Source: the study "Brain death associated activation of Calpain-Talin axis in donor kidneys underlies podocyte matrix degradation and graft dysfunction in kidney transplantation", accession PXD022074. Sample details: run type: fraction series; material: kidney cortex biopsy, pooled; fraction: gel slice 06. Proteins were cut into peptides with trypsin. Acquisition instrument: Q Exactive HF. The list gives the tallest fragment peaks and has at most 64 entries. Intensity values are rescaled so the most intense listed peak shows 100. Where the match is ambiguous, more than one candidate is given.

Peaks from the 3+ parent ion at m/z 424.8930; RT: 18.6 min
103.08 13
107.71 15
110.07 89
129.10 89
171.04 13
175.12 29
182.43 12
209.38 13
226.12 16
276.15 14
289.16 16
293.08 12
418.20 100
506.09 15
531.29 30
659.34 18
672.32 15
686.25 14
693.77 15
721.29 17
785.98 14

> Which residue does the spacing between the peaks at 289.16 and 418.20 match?
For a gap of 129.04, the match is glutamate (E), with residue mass 129.04.

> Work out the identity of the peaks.
y1+ (175.12), b2-NH3+ (226.12), y2+ (289.16), y3+ (418.20), y4+ (531.29), y6+ (659.34)

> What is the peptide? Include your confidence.
NKKQDGAIENR - 98%

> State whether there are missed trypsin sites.
n = 2; after K2 and K3.

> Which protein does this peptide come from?
Plasma membrane calcium-transporting ATPase 1 (ATP2B1, P20020), residues 310 to 320.

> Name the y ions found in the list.
y1, y2, y3, y4 and y6.